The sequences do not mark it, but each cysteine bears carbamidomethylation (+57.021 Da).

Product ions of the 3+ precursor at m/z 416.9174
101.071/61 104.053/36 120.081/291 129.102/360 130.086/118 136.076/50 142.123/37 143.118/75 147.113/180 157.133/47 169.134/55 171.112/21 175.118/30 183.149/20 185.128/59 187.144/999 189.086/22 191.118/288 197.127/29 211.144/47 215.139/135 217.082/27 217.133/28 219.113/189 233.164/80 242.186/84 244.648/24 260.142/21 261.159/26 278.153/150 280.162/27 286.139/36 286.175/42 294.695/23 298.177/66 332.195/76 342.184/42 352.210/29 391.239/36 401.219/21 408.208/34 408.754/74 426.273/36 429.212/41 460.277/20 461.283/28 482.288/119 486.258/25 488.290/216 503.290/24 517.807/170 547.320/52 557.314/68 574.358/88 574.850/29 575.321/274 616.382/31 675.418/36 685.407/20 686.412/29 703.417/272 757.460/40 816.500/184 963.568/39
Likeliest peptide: TLAFLKSPLMK, near certain, 99%
Modified residues: none
Interpreted peaks: [(147.113, "y1"), (278.153, "y2"), (391.239, "y3"), (488.290, "y4"), (244.648, "y4²⁺"), (575.321, "y5"), (703.417, "y6"), (352.210, "y6²⁺"), (816.500, "y7"), (408.754, "y7²⁺"), (963.568, "y8"), (482.288, "y8²⁺"), (517.807, "y9²⁺"), (215.139, "b2"), (286.175, "b3"), (129.102, "y1-H2O"), (130.086, "y1-NH3"), (260.142, "y2-H2O"), (557.314, "y5-H2O"), (685.407, "y6-H2O"), (197.127, "b2-H2O"), (187.144, "a2"), (157.133, "internal LA-CO"), (183.149, "internal PL-CO"), (185.128, "internal LA"), (191.118, "internal AF-CO"), (211.144, "internal PL"), (219.113, "internal AF"), (233.164, "internal FL-CO"), (242.186, "internal LK"), (261.159, "internal FL"), (298.177, "internal SPL"), (332.195, "internal LAF"), (342.184, "internal PLM"), (426.273, "internal LKSP"), (104.053, "imm. M"), (120.081, "imm. F")]

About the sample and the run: Recorded for this sample: run type: standard. The fragmentation method was HCD. Origin: chemical peptide synthesis.